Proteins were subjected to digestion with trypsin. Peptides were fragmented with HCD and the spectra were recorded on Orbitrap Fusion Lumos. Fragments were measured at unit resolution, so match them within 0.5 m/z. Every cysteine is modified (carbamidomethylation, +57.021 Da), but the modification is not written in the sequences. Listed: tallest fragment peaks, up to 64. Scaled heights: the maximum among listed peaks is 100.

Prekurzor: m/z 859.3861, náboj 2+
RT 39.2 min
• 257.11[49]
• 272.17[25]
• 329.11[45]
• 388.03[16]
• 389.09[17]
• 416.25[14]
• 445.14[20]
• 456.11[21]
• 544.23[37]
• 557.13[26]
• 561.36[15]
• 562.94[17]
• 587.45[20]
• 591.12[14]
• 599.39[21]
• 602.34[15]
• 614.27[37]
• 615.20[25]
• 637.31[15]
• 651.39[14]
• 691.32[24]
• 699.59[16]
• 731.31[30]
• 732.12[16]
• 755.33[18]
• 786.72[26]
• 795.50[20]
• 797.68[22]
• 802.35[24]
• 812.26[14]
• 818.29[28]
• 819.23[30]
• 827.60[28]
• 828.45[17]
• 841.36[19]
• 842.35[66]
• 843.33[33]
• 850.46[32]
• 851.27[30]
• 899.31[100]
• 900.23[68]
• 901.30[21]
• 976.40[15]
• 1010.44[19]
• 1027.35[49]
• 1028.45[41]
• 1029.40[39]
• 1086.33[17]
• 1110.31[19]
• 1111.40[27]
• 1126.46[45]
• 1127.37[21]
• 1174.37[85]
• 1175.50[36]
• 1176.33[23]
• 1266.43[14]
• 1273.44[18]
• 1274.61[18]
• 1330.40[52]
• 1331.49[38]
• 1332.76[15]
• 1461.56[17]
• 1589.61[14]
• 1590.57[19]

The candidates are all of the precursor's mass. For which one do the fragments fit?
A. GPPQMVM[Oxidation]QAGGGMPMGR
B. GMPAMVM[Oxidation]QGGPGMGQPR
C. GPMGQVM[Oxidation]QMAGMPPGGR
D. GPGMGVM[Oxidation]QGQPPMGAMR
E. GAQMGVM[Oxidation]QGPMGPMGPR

Choice E (GAQMGVM[Oxidation]QGPMGPMGPR). Ion types: b and y; matched: 2 for A, 3 for B, 3 for C, 0 for D and 22 for E.

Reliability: firm
Assignments:
| m/z | ion |
|---|---|
| 257.11 | b3 |
| 272.17 | y2 |
| 329.11 | y3 |
| 388.03 | b4 |
| 445.14 | b5 |
| 544.23 | b6 |
| 557.13 | y5 |
| 614.27 | y6 |
| 637.31 | y12++ |
| 691.32 | b7 |
| 731.31 | y14++ |
| 795.50 | y15++ |
| 819.23 | b8 |
| 842.35 | y8 |
| 843.33 | y8 iso1 |
| 850.46 | parent-H2O++ |
| 899.31 | y9 |
| 900.23 | y9 iso1 |
| 1010.44 | y10-NH3 |
| 1027.35 | y10 |
| 1028.45 | y10 iso1 |
| 1086.33 | b11-H2O |
| 1174.37 | y11 |
| 1175.50 | y11 iso1 |
| 1273.44 | y12 |
| 1274.61 | y12 iso1 |
| 1330.40 | y13 |
| 1331.49 | y13 iso1 |
| 1461.56 | y14 |
| 1589.61 | y15 |